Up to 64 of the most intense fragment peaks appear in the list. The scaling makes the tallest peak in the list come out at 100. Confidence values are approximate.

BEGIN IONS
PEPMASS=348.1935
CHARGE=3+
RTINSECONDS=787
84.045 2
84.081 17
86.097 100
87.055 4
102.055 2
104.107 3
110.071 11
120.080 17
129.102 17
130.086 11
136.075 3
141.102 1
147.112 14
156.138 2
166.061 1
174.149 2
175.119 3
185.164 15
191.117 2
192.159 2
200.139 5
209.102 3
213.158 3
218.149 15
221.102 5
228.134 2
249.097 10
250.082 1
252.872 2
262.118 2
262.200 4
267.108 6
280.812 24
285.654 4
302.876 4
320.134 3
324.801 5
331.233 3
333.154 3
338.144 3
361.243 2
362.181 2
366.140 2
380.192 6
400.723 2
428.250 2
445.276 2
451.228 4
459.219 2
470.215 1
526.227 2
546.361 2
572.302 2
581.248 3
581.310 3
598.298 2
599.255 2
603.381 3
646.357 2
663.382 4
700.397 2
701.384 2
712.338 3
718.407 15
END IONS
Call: LEHAFNIAK
Est. probability: 0.99
Also possible: nothing close
Calculated mass: 1041.5607 Da
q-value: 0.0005
From protein: Dystrophin (Dmd, P11531)
Protein positions: 196-204
Order not fixed by the main ion series: L1-E2
Matched peaks:
* 147.11 = y1
* 218.15 = y2
* 331.23 = y3
* 445.28 = y4
* 663.38 = y6
* 400.72 = y7^2
* 380.19 = b3
* 451.23 = b4
* 598.30 = b5
* 712.34 = b6
* 129.10 = y1-H2O
* 130.09 = y1-NH3
* 200.14 = y2-H2O
* 428.25 = y4-NH3
* 646.36 = y6-NH3
* 362.18 = b3-H2O
* 209.10 = internal HA
* 228.13 = internal NI
* 249.10 = internal EH-H2O
* 262.12 = internal FN
* 267.11 = internal EH
* 320.13 = internal EHA-H2O
* 333.15 = internal AFN
* 338.14 = internal EHA
* 470.22 = internal HAFN
* 84.05 = E-H2O immonium
* 84.08 = K-NH3 immonium
* 86.10 = L/I immonium
* 87.06 = N immonium
* 102.06 = E immonium
* 110.07 = H immonium
* 120.08 = F immonium

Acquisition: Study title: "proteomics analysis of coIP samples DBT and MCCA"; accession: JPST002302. The sample under study is from Mus musculus. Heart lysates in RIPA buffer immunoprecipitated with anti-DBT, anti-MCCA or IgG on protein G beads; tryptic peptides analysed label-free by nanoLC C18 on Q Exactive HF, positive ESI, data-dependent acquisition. Experimental condition: treatment: anti-DBT antibody pull-down. The digest was prepared with trypsin. Fragmentation by HCD.